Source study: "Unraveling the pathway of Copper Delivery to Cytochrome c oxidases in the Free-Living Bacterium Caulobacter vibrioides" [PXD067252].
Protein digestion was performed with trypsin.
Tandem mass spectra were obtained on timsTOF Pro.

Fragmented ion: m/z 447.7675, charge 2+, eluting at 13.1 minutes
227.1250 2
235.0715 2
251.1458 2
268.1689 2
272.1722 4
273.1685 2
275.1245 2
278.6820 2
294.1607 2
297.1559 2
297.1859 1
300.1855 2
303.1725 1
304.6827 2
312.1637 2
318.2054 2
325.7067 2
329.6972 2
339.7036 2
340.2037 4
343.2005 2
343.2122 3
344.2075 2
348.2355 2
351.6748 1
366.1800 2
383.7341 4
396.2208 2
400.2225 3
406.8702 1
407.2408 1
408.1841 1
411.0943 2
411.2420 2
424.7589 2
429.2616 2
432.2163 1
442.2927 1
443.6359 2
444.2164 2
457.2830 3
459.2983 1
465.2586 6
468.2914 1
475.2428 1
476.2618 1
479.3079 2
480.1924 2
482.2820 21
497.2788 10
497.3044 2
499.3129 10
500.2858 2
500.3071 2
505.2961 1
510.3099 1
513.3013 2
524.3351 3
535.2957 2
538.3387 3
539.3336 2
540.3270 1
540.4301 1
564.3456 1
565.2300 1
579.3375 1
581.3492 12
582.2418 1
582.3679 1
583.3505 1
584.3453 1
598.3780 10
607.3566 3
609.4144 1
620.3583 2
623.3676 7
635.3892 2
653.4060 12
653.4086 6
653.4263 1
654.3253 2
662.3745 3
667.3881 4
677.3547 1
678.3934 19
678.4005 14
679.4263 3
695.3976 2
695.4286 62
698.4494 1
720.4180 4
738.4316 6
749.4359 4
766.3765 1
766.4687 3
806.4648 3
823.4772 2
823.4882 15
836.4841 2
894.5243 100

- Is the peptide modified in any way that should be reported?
  No.

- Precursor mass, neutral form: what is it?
  The expression (m/z − 1.00728) × 2 evaluates to 893.520 Da.

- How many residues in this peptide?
  The peptide has 9 residues.

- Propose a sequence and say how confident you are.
  AGAPVARPR - confident

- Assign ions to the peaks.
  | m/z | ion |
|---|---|
| 894.5243 | parent |
| 695.4286 | y6 |
| 482.2820 | y4-NH3 |
| 823.4882 | y8 |
| 678.4005 | y6-NH3 |
| 581.3492 | y5-NH3 |
| 499.3129 | y4 |
| 598.3780 | y5 |
| 623.3676 | b7 |
| 720.4180 | b8 |
| 749.4359 | y7-NH3 |
| 383.7341 | y7^2+ |
| 272.1722 | y2 |
| 766.4687 | y7 |
| 806.4648 | y8-NH3 |
| 297.1559 | b4 |
| 339.7036 | y6-NH3^2+ |
| 396.2208 | b5 |
| 411.2420 | y3-NH3 |